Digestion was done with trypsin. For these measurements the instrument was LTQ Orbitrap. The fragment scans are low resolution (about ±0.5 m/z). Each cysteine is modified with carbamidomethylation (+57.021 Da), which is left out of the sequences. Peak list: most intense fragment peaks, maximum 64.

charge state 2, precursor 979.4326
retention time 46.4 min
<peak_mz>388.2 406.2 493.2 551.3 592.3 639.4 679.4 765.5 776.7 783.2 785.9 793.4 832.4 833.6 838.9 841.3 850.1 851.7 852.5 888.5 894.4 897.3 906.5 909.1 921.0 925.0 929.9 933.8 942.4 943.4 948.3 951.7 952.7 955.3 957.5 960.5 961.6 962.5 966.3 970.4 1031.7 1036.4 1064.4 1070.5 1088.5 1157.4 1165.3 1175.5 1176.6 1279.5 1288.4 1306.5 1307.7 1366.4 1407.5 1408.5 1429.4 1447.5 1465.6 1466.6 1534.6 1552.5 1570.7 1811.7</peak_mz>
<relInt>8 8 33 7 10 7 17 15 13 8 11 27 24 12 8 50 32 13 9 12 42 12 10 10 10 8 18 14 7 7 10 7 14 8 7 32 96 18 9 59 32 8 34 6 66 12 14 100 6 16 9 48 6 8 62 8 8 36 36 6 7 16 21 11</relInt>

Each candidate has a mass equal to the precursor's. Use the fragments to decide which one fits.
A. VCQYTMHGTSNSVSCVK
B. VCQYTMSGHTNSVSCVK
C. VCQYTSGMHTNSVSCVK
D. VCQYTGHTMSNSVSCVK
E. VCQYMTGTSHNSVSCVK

B, VCQYTMSGHTNSVSCVK. Ion matches (b and y): 23 for A, 27 for B, 24 for C, 21 for D and 22 for E.

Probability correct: 99%
Annotation: 406.2: y3 | 493.2: y4 | 592.3: y5 | 679.4: y6 | 793.4: y7 | 894.4: y8 | 1031.7: y9 | 1088.5: y10 | 1175.5: y11 | 1306.5: y12 | 1407.5: y13 | 1570.7: y14 | 785.9: y14²⁺ | 850.1: y15²⁺ | 929.9: y16²⁺ | 551.3: b4 | 783.2: b6 | 1064.4: b9 | 1165.3: b10 | 1279.5: b11 | 1366.4: b12 | 1465.6: b13 | 1552.5: b14 | 1811.7: b16 | 906.5: b16²⁺ | 1070.5: y10-H2O | 1157.4: y11-H2O | 1288.4: y12-H2O | 921.0: y16-H2O²⁺ | 765.5: b6-H2O | 1447.5: b13-H2O | 1534.6: b14-H2O | 1036.4: a9 | 776.7: b14²⁺ or y14-H2O²⁺ | 970.4: parent-H2O²⁺ | 1176.6: y11+i | 1307.7: y12+i | 1408.5: y13+i | 1466.6: b13+i